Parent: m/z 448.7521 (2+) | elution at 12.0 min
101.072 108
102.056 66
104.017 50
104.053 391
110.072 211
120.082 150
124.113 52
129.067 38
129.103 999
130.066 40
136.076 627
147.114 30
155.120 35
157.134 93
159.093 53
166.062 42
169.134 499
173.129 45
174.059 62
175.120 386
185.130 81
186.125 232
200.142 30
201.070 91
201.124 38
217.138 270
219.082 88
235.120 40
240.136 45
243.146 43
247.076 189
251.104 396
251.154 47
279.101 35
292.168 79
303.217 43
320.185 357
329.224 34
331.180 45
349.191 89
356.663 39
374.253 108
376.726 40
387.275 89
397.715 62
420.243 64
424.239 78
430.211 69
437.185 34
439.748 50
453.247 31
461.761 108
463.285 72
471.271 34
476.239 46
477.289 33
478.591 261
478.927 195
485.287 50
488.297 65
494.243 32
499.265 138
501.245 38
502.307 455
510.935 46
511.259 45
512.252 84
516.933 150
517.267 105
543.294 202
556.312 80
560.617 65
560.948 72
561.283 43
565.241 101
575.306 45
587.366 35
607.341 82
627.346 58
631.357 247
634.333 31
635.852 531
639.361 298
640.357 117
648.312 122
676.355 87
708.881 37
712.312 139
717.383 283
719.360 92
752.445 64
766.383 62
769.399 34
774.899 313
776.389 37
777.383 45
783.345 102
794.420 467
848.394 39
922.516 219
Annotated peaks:
mz,ion
502.307,y4
175.120,y1
320.185,y5^2+
639.361,y5
110.072,H immonium
387.275,y3
752.445,y6
420.243,y7^2+
439.748,p-18^2+
240.136,b3-18
376.726,y6^2+
Candidate sequences:
#1 GSLHDLVR, probability 0.99
Modifications: none | Theoretical neutral mass: 895.4876 Da | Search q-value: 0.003 | Measured neutral mass: 895.490 Da
Probable co-eluting peptide: LMDYGKYKYEQAKR/4 at m/z 448.98, with y2 303.217, y3 374.253, y5 631.357, y6 794.420, y7 922.516

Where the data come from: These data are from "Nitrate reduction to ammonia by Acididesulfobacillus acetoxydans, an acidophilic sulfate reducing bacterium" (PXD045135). Sample organism: Acididesulfobacillus acetoxydans. The sample: strain: DSM 29876; material: cells; medium: anoxic basal medium with glycerol and yeast extract; time: mid-exponential phase; treatment: nitrate as electron acceptor (20 mM nitrate). The enzyme used for digestion was trypsin. Instrument: Orbitrap Exploris 480 (fragmentation by HCD).